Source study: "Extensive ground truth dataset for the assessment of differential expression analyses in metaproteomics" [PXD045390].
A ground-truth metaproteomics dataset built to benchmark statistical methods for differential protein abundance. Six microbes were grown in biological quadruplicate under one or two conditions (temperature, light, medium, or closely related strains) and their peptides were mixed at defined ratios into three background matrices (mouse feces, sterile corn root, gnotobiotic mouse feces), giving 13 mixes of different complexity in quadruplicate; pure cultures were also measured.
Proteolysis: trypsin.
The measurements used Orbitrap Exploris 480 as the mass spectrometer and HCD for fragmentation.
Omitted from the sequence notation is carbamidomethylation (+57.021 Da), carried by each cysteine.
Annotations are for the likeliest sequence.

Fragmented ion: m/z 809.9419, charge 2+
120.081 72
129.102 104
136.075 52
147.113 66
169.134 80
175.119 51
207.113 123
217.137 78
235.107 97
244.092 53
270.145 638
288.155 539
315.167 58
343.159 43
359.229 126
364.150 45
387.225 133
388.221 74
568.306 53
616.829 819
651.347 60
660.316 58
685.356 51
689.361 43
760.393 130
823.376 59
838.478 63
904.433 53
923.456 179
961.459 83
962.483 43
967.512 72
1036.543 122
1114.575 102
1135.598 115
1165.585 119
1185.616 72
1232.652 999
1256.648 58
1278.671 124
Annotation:
ion	m/z
y1 +K	147.113
y10	1135.598
y10^2	568.306
y11 +P	1232.652
y11^2	616.829
b3 +SSL	288.155
b4 +V	387.225
y1-H2O	129.102
y6-NH3	660.316
b3-H2O	270.145
a4	359.229
internal-PPFTLE	685.356
immonium F	120.081
Peptide: SSLVPPFTLETATQK
Probability correct: 0.90
Monoisotopic mass: 1617.8614 Da | Error: +4.9 ppm | Share of listed intensity explained: 64% | Backbone bonds with an ion: 4 of 14 | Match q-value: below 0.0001 | Neutral mass: 1617.869 Da